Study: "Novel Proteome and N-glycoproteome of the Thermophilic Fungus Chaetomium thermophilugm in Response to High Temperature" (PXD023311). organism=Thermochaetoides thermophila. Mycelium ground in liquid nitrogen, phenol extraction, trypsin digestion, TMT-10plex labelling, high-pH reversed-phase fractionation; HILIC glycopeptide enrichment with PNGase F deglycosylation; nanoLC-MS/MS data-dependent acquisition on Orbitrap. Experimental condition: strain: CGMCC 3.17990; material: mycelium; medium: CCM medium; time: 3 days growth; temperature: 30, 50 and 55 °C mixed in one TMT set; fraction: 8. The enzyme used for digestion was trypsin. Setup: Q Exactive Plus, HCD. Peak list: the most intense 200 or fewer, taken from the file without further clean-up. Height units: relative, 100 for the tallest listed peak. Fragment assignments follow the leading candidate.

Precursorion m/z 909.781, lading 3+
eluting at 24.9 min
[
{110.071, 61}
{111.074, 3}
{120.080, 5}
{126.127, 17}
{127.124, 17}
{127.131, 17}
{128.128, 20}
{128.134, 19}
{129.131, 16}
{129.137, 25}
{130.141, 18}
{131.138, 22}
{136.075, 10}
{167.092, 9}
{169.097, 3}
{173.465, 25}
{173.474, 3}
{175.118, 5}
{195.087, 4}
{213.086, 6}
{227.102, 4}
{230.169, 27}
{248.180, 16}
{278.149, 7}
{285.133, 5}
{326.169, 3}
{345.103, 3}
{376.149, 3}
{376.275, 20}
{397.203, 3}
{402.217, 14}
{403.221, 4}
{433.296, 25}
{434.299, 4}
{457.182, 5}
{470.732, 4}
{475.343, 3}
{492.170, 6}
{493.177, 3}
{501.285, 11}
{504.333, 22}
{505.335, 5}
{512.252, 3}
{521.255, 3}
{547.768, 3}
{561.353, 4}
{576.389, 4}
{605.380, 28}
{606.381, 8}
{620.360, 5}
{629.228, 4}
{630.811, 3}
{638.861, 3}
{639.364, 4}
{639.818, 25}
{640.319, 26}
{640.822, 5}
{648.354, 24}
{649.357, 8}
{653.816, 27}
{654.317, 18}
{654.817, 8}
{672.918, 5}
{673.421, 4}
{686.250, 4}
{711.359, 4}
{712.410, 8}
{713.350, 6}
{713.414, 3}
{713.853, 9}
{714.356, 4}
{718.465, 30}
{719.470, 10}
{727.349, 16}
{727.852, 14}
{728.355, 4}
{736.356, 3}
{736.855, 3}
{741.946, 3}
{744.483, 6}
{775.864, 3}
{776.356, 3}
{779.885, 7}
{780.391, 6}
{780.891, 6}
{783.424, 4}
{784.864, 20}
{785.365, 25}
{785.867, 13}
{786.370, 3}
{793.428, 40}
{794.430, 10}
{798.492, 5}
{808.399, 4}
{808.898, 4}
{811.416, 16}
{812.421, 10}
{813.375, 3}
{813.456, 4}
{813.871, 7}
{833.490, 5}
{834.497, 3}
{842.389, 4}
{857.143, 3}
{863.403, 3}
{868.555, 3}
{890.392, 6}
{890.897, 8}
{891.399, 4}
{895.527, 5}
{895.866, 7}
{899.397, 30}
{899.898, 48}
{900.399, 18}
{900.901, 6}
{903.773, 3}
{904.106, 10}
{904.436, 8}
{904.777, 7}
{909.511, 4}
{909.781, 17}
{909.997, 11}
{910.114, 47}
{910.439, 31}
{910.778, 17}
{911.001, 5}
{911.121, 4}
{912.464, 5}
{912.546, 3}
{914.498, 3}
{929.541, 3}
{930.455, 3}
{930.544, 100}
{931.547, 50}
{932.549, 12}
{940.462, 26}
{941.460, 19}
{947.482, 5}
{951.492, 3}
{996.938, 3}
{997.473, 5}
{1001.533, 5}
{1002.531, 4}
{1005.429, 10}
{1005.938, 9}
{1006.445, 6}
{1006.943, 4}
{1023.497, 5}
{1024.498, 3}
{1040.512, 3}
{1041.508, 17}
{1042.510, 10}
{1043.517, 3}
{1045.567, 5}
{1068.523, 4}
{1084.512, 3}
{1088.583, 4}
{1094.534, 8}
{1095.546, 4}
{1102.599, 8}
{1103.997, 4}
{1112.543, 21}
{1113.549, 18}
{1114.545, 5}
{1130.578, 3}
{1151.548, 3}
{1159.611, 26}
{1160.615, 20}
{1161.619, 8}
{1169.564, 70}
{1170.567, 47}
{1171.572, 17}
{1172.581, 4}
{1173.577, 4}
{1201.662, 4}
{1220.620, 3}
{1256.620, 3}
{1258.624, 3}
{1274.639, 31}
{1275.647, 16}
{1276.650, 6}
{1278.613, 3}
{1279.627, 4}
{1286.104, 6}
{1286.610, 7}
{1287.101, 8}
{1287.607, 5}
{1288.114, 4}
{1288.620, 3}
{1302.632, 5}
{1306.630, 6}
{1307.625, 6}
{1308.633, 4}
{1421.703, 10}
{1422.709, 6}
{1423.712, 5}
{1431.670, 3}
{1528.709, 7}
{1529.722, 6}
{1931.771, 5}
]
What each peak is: 110.071 is Imm-H; 111.074 is Imm-H iso1; 120.080 is Imm-F; 126.127 is reporter ion; 127.124 is reporter ion; 127.131 is reporter ion; 128.128 is reporter ion; 128.134 is reporter ion; 129.131 is reporter ion; 129.137 is reporter ion; 130.141 is reporter ion; 131.138 is reporter ion; 136.075 is Imm-Y; 167.092 is internal-GH-CO; 195.087 is internal-GH; 213.086 is internal-DP; 230.169 is intact tag; 285.133 is internal-HF; 326.169 is internal-PDL; 345.103 is internal-N(+0.98)GGD; 376.275 is y1; 402.217 is b2; 403.221 is b2 iso1; 433.296 is y2; 434.299 is y2 iso1; 457.182 is internal-GHFN(+0.98); 501.285 is b3; 504.333 is y3; 505.335 is y3 iso1; 605.380 is y4; 606.381 is y4 iso1; 620.360 is a4; 648.354 is b4; 649.357 is b4 iso1; 653.816 is b10 2+; 654.317 is b10 2+ iso1; 654.817 is b10 2+ iso2; 711.359 is y12 2+; 718.465 is y5; 719.470 is y5 iso1; 727.349 is b11 2+; 727.852 is b11 2+ iso1; 728.355 is b11 2+ iso2; 775.864 is b12-H2O 2+; 776.356 is b12-NH3 2+; 779.885 is y13 2+; 780.391 is y13 2+ iso1; 780.891 is y13 2+ iso2; 783.424 is a5; 784.864 is b12 2+; 785.365 is b12 2+ iso1; 785.867 is b12 2+ iso2; 786.370 is b12 2+ iso3; 808.399 is y14 2+; 808.898 is y14 2+ iso1; 811.416 is b5; 812.421 is b5 iso1; 813.375 is b13 2+; 833.490 is y6; 834.497 is y6 iso1; 890.392 is b15-H2O 2+; 890.897 is b15-H2O 2+ iso1; 891.399 is b15-H2O 2+ iso2; 899.397 is b15 2+; 899.898 is b15 2+ iso1; 900.399 is b15 2+ iso2; 900.901 is b15 2+ iso3; 903.773 is p-H2O 3+; 904.106 is p-NH3 3+; 904.436 is p-NH3 3+ iso1; 904.777 is p-NH3 3+ iso2; 909.781 is p 3+; 910.114 is p 3+ iso1; 912.464 is a6; 930.544 is y7; 931.547 is y7 iso1; 932.549 is y7 iso2; 940.462 is b6; 941.460 is b6 iso1; 1005.429 is b17 2+; 1005.938 is b17 2+ iso1; 1006.445 is b17 2+ iso2; 1006.943 is b17 2+ iso3; 1023.497 is b7-H2O; 1024.498 is b7-H2O iso1; 1041.508 is b7; 1042.510 is b7 iso1; 1043.517 is b7 iso2; 1045.567 is y8; 1094.534 is b8-H2O; 1095.546 is b8-H2O iso1; 1102.599 is y9; 1103.997 is b19-NH3 2+; 1112.543 is b8; 1113.549 is b8 iso1; 1114.545 is b8 iso2; 1151.548 is b9-H2O; 1159.611 is y10; 1160.615 is y10 iso1; 1161.619 is y10 iso2; 1169.564 is b9; 1170.567 is b9 iso1; 1171.572 is b9 iso2; 1172.581 is b9 iso3; 1256.620 is y11-H2O; 1274.639 is y11; 1275.647 is y11 iso1; 1276.650 is y11 iso2; 1306.630 is b10; 1307.625 is b10 iso1; 1308.633 is b10 iso2; 1421.703 is y12; 1422.709 is y12 iso1; 1423.712 is y12 iso2
Likeliest peptide: (+229.16)-GDVFYETAGHFN(+0.98)GGDPDLTAGK(+229.16), probability 0.99
Chemical formula: C116[13C]8H181N27[15N]2O40 | Theoretical neutral mass: 2726.3230 Da | Protein's organism: Chaetomium thermophilum | Residues whose order the peaks leave open: G1-D2